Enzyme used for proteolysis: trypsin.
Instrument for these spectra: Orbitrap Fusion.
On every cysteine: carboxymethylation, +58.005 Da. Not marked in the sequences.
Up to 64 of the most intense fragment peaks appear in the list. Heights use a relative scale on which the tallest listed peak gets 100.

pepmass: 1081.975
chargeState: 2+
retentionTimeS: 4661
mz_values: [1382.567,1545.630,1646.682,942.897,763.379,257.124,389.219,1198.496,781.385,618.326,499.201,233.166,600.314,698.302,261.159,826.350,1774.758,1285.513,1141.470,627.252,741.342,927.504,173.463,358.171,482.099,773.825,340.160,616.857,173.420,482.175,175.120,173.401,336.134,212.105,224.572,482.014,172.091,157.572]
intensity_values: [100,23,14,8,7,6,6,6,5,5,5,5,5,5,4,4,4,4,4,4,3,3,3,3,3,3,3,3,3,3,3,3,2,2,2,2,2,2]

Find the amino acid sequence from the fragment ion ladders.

For precursor m/z 1081.975 and charge 2+: neutral mass 2161.935 Da.

The y ladder begins at 19.018 (water plus a proton) and is read from the C-terminus:
y1 175.120: +156.102 = R
y2 336.134: +161.014 = C(+58.01)
y3 499.201: +163.067 = Y
y4 627.252: +128.051 = Q
y5 698.302: +71.050 = A
y6 826.350: +128.048 = Q
y ion 1141.470: +315.120 = a gap, perhaps E + W
y ion 1198.496: +57.026 = G
y ion 1285.513: +87.017 = S
y ion 1382.567: +97.054 = P
y ion 1545.630: +163.063 = Y
y ion 1646.682: +101.052 = T
y ion 1774.758: +128.076 = Q
End of the y ladder to MH+: 388.18 = a gap (residues unknown)

b ladder, read from the N-terminal end, beginning with a proton (1.007):
b2 261.159: +260.152 = a gap, perhaps F + L/I
b3 389.219: +128.060 = Q
b5 618.326: +229.107 = a gap, perhaps Q + T
b6 781.385: +163.059 = Y

Sequence with mass gaps: [gap 260.152]QQTYPSG[gap 315.120]QAQYCR.

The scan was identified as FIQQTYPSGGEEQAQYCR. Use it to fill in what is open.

Gap 260.152 -> FI (260.152)
Gap 315.120 -> GEE (315.107)
Its calculated mass is 2161.937 Da, and the precursor gives 2161.935.

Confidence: 0.99
Interpreted peaks:
175.12  y1
233.17  a2
257.12  internal-QQ
261.16  b2
336.13  y2
340.16  internal-QQT-H2O
358.17  internal-QQT
389.22  b3
482.18  y3-NH3
499.20  y3
600.31  b5-H2O
618.33  b5
627.25  y4
698.30  y5
763.38  b6-H2O
781.39  b6
826.35  y6
942.90  y16-H2O^2
1141.47  y9
1198.50  y10
1285.51  y11
1382.57  y12
1545.63  y13
1646.68  y14
1774.76  y15